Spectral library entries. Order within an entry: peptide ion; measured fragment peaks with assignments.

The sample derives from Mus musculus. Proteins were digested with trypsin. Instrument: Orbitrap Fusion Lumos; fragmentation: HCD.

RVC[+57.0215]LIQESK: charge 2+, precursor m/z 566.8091
Mz 129.102 Int 571 y1-H2O
Mz 130.085 Int 134 y1-NH3
Mz 147.113 Int 404 y1
Mz 175.119 Int 571
Mz 178.271 Int 182
Mz 183.113 Int 136
Mz 184.108 Int 100
Mz 201.123 Int 700
Mz 211.109 Int 112
Mz 212.104 Int 115
Mz 216.134 Int 190 y2-H2O
Mz 229.118 Int 545
Mz 232.141 Int 389
Mz 234.145 Int 845 y2
Mz 258.107 Int 152
Mz 262.150 Int 646
Mz 267.115 Int 234
Mz 291.166 Int 144
Mz 305.160 Int 172
Mz 306.164 Int 230
Mz 310.173 Int 151
Mz 345.178 Int 161 y3-H2O
Mz 347.167 Int 259
Mz 363.187 Int 122 y3
Mz 463.204 Int 278
Mz 467.226 Int 385
Mz 476.209 Int 129
Mz 491.246 Int 170 y4
Mz 500.731 Int 145
Mz 509.720 Int 119
Mz 509.802 Int 554
Mz 529.292 Int 298 b4
Mz 533.213 Int 123
Mz 547.246 Int 414
Mz 548.301 Int 263
Mz 549.293 Int 393
Mz 557.810 Int 393 p-H2O^2
Mz 558.310 Int 475 p-H2O^2 13C
Mz 558.797 Int 394
Mz 592.251 Int 531
Mz 614.381 Int 247 a5
Mz 642.374 Int 792 b5
Mz 676.288 Int 475
Mz 705.340 Int 282
Mz 762.354 Int 227
Mz 770.437 Int 660 b6
Mz 770.873 Int 113
Mz 771.429 Int 172
Mz 787.319 Int 165
Mz 789.396 Int 97
Mz 805.336 Int 643
Mz 806.364 Int 323
Mz 807.397 Int 133
Mz 820.325 Int 153
Mz 871.477 Int 360 a7
Mz 872.463 Int 612
Mz 899.480 Int 1000 b7
Mz 900.472 Int 347
Mz 904.405 Int 761
Mz 921.414 Int 302
Mz 958.520 Int 144 a8
Mz 986.515 Int 344 b8
Mz 987.496 Int 165
Mz 1004.517 Int 133
Probability correct: 0.99

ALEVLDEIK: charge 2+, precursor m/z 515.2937
Mz 120.080 Int 87
Mz 129.102 Int 114 y1-H2O
Mz 147.112 Int 164 y1
Mz 157.122 Int 97
Mz 157.134 Int 1000 a2
Mz 165.780 Int 64
Mz 178.267 Int 330
Mz 179.882 Int 68
Mz 183.112 Int 84
Mz 185.128 Int 528 b2
Mz 186.123 Int 85
Mz 210.025 Int 124
Mz 215.138 Int 147 int. LE-CO
Mz 229.119 Int 109 int. EV
Mz 236.985 Int 99
Mz 243.132 Int 100 int. LE
Mz 250.871 Int 90
Mz 260.196 Int 154 y2
Mz 272.091 Int 184
Mz 273.784 Int 76
Mz 284.147 Int 100
Mz 304.064 Int 82
Mz 314.172 Int 180 b3
Mz 319.110 Int 73
Mz 337.044 Int 186
Mz 345.087 Int 79
Mz 358.160 Int 131 int. LDE
Mz 377.247 Int 92
Mz 423.617 Int 108
Mz 495.260 Int 121
Mz 504.269 Int 135 y4
Mz 617.348 Int 299 y5
Mz 642.332 Int 95
Mz 674.413 Int 102
Mz 704.406 Int 90
Mz 716.419 Int 473 y6
Mz 753.482 Int 105
Mz 817.486 Int 155
Mz 828.453 Int 113
Mz 845.458 Int 713 y7
Probability correct: 0.99

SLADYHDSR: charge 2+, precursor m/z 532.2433
Mz 127.472 Int 43
Mz 129.102 Int 249
Mz 129.345 Int 44
Mz 130.086 Int 89
Mz 133.043 Int 59
Mz 133.917 Int 46
Mz 136.076 Int 424 imm(Y)
Mz 136.974 Int 44
Mz 147.113 Int 138
Mz 173.129 Int 611 a2
Mz 175.120 Int 289 y1
Mz 178.267 Int 188
Mz 193.097 Int 77
Mz 201.123 Int 438 b2
Mz 226.120 Int 67
Mz 226.638 Int 55
Mz 245.128 Int 62 y2-NH3
Mz 248.092 Int 61
Mz 262.152 Int 325 y2
Mz 279.600 Int 192
Mz 288.202 Int 64
Mz 290.147 Int 145
Mz 293.598 Int 80
Mz 296.618 Int 283
Mz 305.177 Int 64
Mz 339.156 Int 143 y5^2
Mz 342.124 Int 161
Mz 360.226 Int 105
Mz 363.647 Int 82
Mz 377.178 Int 72 y3
Mz 387.191 Int 67 b4
Mz 399.350 Int 61
Mz 404.209 Int 66
Mz 417.248 Int 68
Mz 426.154 Int 133
Mz 432.186 Int 267 y7^2
Mz 477.165 Int 130
Mz 478.150 Int 142
Mz 483.244 Int 125
Mz 486.124 Int 86
Mz 495.179 Int 245
Mz 496.246 Int 75
Mz 505.235 Int 88
Mz 514.240 Int 209 y4
Mz 520.257 Int 200
Mz 522.761 Int 163
Mz 523.260 Int 183
Mz 523.781 Int 80
Mz 541.164 Int 75
Mz 568.178 Int 172
Mz 569.163 Int 308
Mz 586.185 Int 651
Mz 612.205 Int 76
Mz 621.302 Int 522
Mz 677.300 Int 247 y5
Mz 784.367 Int 247
Mz 792.327 Int 312 y6
Mz 793.312 Int 111
Mz 802.332 Int 86 b7
Mz 823.365 Int 96
Mz 841.389 Int 1000
Mz 863.366 Int 528 y7
Mz 908.431 Int 105
Mz 912.428 Int 117
Probability correct: 0.99

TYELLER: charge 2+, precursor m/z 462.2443
Mz 133.043 Int 15
Mz 136.076 Int 28 imm(Y)
Mz 147.112 Int 12
Mz 149.045 Int 56
Mz 161.092 Int 13
Mz 167.056 Int 59
Mz 175.118 Int 29 y1
Mz 178.260 Int 19
Mz 187.091 Int 11
Mz 187.108 Int 75
Mz 189.087 Int 11
Mz 223.064 Int 22
Mz 225.043 Int 27
Mz 237.123 Int 154 a2
Mz 246.127 Int 16
Mz 265.118 Int 29 b2
Mz 272.173 Int 18
Mz 318.989 Int 19
Mz 341.018 Int 132
Mz 341.062 Int 11
Mz 342.997 Int 13
Mz 359.028 Int 1000
Mz 368.705 Int 20
Mz 375.134 Int 11
Mz 417.248 Int 19 y3
Mz 429.088 Int 563
Mz 435.234 Int 33
Mz 443.298 Int 10
Mz 445.120 Int 75
Mz 447.097 Int 14
Mz 530.329 Int 54 y4
Mz 548.318 Int 28
Mz 641.362 Int 13 y5-H2O
Mz 659.373 Int 131 y5
Mz 708.349 Int 70
Mz 822.424 Int 12 y6
Probability correct: 0.95